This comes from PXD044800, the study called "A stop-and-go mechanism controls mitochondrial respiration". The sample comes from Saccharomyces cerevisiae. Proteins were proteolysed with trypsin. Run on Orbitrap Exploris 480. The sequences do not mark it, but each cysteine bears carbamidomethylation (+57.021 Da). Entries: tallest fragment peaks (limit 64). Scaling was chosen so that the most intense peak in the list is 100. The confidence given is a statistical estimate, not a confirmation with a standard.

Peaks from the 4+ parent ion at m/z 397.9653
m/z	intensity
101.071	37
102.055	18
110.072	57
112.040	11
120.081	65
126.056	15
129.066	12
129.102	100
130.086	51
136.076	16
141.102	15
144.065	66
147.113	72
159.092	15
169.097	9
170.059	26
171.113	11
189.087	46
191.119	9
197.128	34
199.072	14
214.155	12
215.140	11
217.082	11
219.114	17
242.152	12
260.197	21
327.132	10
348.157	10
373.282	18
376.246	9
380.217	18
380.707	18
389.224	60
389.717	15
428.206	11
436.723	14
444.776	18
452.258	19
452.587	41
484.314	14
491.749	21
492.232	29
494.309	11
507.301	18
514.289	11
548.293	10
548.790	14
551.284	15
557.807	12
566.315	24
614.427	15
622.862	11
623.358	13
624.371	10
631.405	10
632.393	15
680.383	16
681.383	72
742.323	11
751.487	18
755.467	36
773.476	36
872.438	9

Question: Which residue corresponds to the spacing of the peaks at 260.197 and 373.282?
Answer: Observed 113.085, residue mass 113.084, matched to leucine or isoleucine (L/I).

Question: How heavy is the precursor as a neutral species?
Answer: It is 1587.832 Da, since (m/z − 1.00728) × 4 gives that value.

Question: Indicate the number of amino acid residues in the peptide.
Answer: The peptide has 13 residues.

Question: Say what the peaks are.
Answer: 101.071 imm Q, 102.055 imm E, 110.072 imm H, 129.102 y1-18, 130.086 y1-17, 147.113 y1, 189.087 a2, 199.072 b2-18, 217.082 b2, 260.197 y2, 327.132 b3-18, 373.282 y3, 376.246 y6(2+), 444.776 y7(2+), 484.314 y4-17, 557.807 y9-17(2+), 566.315 y9(2+), 614.427 y5, 622.862 y10(2+), 623.358 y10(2+) 13C, 751.487 y6

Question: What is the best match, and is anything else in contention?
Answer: DTQLNEHHLQLLK, probability 99%